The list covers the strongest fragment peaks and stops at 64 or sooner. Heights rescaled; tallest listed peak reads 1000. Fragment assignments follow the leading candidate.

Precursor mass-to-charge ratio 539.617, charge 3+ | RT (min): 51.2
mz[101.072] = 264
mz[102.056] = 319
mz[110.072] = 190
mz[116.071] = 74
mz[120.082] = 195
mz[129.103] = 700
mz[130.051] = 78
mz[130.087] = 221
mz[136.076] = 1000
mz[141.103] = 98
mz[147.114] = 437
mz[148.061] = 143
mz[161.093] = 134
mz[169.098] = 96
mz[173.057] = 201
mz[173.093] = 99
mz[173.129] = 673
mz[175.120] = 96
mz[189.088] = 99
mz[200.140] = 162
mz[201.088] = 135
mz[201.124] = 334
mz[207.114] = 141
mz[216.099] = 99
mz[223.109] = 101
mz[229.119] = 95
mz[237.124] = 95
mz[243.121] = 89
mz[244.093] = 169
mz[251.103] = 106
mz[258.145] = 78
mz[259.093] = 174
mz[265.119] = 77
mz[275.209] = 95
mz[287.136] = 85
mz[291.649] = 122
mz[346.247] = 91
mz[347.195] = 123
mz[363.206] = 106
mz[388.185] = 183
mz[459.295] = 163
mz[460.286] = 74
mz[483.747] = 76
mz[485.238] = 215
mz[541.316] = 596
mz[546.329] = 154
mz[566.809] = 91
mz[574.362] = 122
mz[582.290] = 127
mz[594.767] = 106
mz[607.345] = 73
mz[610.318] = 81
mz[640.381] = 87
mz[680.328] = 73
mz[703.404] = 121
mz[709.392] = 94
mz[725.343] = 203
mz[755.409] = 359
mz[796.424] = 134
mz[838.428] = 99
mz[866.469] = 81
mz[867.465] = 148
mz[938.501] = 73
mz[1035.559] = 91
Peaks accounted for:
147.11: y1 +K
459.30: y4 +QAI
546.33: y5 +S
709.39: y6 +Y
796.42: y7 +S
867.47: y8 +A
938.50: y9 +A
1035.56: y10 +P
566.81: y11++ +P
189.09: b2 +TS
388.19: b4 +QA
485.24: b5 +P
582.29: b6 +P
129.10: y1-H2O
130.09: y1-NH3
161.09: a2
287.14: internal SQA
363.21: internal APPP
101.07: Imm-Q
136.08: Imm-Y
Proposed peptide: TSQAPPPAASYSQAIK, probability 99%
Calculated monoisotopic mass: 1615.8206 Da | Backbone bonds with an ion: 11 of 15 | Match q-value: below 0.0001 | Protein: Isoleucine biosynthesis protein (MMD1, A0A1D8PDX5) | Residues: 30-45

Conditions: organism=Candida albicans. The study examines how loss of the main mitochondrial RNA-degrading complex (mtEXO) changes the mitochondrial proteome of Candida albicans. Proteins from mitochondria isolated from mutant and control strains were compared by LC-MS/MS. The sample: material: isolated mitochondria; extract: FASP trypsin digest. Proteins were cut into peptides with trypsin. The instrument was LTQ Orbitrap Elite, and the fragmentation method was HCD.